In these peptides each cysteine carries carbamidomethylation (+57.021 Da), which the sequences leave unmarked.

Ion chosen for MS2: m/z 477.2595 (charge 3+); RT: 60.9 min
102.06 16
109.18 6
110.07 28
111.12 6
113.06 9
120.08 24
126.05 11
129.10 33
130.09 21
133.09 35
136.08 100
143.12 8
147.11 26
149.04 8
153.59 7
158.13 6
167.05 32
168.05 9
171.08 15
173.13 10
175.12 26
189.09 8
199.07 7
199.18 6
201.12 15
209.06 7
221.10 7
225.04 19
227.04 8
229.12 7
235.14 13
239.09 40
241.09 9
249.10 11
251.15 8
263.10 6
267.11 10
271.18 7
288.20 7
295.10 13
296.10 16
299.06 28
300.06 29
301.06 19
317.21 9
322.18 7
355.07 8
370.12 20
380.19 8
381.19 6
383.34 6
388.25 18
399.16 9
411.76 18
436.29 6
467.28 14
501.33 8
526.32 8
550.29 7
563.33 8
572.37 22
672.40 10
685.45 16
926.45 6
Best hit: ESYVEHLAIAGLK [confident]
PTMs: none
Chemical formula: C65H104N16O20
Mass error: -3.2 ppm
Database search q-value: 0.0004
Protein match: DNA polymerase III subunit alpha (dnaE, A0A0K2GC83)
Protein positions: 298-310
Protein's organism: Nitrospira moscoviensis
Measured neutral mass: 1428.757 Da
Fragment annotation: 136.08 (immonium Y); 129.10 (y1-H2O); 110.07 (immonium H); 147.11 (y1); 572.37 (y6); 130.09 (y1-NH3); 388.25 (y4); 411.76 (y8²⁺); 102.06 (a1); 685.45 (y7); 467.28 (y9-H2O²⁺); 317.21 (y3); 501.33 (y5); 189.09 (a2); 199.07 (b2-H2O)

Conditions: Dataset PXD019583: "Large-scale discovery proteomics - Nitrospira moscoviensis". Taxonomy: Nitrospira moscoviensis. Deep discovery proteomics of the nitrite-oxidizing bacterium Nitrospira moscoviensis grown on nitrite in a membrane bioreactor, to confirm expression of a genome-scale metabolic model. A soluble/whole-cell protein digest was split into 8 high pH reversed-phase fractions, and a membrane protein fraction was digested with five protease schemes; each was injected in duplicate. Sample details: run type: fraction series; strain: M-1; genome: NZ_CP011801.1; material: cells; medium: NOB mineral salts medium with nitrite; setting: membrane bioreactor, steady state; extract: soluble protein fraction, high pH reversed-phase fractionated; fraction: high pH fraction 4. Protease for the digest: trypsin. For these measurements the instrument was Q Exactive.